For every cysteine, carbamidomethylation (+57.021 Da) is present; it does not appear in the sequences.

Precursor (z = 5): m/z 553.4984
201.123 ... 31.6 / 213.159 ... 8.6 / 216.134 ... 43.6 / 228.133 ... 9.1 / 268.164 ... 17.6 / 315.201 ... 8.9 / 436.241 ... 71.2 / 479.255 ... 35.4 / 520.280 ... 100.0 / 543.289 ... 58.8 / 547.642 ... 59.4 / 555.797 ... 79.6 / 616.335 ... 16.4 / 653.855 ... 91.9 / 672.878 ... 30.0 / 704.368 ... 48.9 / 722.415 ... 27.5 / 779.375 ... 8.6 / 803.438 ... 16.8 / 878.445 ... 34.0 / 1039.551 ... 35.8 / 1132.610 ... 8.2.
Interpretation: SLVSLFAGKDEPAAAPVAPAAEKPAAER
Probability: 60%
Precursor neutral mass: 2762.456 Da
Peak annotations:
201.123 ... 31.6 <b2+> / 213.159 ... 8.6 <int. LV> / 216.134 ... 43.6 <none> / 228.133 ... 9.1 <none> / 268.164 ... 17.6 <int. APV> / 315.201 ... 8.9 <none> / 436.241 ... 71.2 <none> / 479.255 ... 35.4 <none> / 520.280 ... 100.0 <y10++> / 543.289 ... 58.8 <y5+> / 547.642 ... 59.4 <none> / 555.797 ... 79.6 <y11++> / 616.335 ... 16.4 <none> / 653.855 ... 91.9 <y13++> / 672.878 ... 30.0 <none> / 704.368 ... 48.9 <none> / 722.415 ... 27.5 <none> / 779.375 ... 8.6 <none> / 803.438 ... 16.8 <none> / 878.445 ... 34.0 <none> / 1039.551 ... 35.8 <y10+> / 1132.610 ... 8.2 <none>.

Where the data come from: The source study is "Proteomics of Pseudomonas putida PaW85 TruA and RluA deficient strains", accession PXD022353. Species of origin: Pseudomonas putida KT2440. Peptides were generated by digestion with trypsin. Acquired on LTQ Orbitrap XL.